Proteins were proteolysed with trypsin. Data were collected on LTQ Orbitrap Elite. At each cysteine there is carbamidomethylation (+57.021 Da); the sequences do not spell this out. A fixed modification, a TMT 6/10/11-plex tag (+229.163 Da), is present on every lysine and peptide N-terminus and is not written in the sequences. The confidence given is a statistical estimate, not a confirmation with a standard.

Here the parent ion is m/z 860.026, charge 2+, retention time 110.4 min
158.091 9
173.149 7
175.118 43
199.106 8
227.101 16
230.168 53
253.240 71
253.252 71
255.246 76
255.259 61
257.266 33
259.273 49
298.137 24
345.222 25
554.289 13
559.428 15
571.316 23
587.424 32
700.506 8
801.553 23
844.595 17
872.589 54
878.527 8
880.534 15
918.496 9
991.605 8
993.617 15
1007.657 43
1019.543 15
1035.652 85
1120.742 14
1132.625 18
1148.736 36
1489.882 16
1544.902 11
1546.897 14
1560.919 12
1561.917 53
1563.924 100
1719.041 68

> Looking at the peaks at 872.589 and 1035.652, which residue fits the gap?
The gap comes to 163.063. The residue that fits is tyrosine (Y), residue mass 163.063.

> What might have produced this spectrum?
KITAYIPEAVR, very strong

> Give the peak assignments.
b5 at 1035.652; precursor at 1719.041; b4 at 872.589; intact tag at 230.168; a5 at 1007.657; y1 at 175.118; b6 at 1148.736; b1 at 587.424; y3 at 345.222; int(PEA) at 298.137; y5 at 571.316; b3 at 801.553; y10 at 1132.625; a4 at 844.595; y9 at 1019.543; a1 at 559.428; a6 at 1120.742; y5-NH3 at 554.289; y8 at 918.496; y1-NH3 at 158.091; b2 at 700.506

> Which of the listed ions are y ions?
y1, y3, y5, y8, y9 and y10.

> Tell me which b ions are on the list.
b1, b2, b3, b4, b5 and b6.